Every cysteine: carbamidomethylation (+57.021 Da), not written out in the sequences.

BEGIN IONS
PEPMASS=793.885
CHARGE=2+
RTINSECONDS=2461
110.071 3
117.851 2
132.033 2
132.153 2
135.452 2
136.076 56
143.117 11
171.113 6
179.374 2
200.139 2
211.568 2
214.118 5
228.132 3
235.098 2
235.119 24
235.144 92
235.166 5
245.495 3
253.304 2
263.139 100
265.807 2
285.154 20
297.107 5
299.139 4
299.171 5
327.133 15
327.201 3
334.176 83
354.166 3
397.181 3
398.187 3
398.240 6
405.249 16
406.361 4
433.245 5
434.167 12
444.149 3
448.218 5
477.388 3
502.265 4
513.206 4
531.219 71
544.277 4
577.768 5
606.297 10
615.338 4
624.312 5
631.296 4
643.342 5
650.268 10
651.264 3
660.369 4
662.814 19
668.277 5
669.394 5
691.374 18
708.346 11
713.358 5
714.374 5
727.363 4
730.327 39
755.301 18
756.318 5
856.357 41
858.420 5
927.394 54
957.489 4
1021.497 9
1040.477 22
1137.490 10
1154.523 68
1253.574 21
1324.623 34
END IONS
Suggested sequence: YVAVNLATSHPHYD
Match probability: 99%
Runners-up: none
Modified residues: none
Molecular formula: C72H103N19O22
Monoisotopic mass: 1585.7525 Da
Bonds covered: 11 of 13
From protein: Beta,beta-carotene 15,15'-dioxygenase (BCO1, Q9HAY6)
Measured neutral mass: 1585.755 Da
Residues whose order the peaks leave open: Y1-V2, T8-S9
Explained peaks: y2 = 297.107; y3 = 434.167; y4 = 531.219; y5 = 668.277; y7 = 856.357; y8 = 927.394; y9 = 1040.477; y10 = 1154.523; y10++ = 577.768; y12 = 1324.623; y12++ = 662.814; b2 = 263.139; b3 = 334.176; b4 = 433.245; b6 = 660.369; b13++ = 727.363; y4-H2O = 513.206; y5-H2O = 650.268; y10-NH3 = 1137.490; b6-NH3 = 643.342; b7-NH3 = 714.374; a2 = 235.144; a4 = 405.249; int VA-CO = 143.117; int VA = 171.113; int NL-CO = 200.139; int VN = 214.118; int NL = 228.132; int HP = 235.119; int AVN = 285.154; int NLA = 299.171; int VNL = 327.201; int ATSH = 397.181; int AVNL = 398.240; H immonium = 110.071; Y immonium = 136.076

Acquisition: The material is from Homo sapiens. Method used for fragmentation: HCD.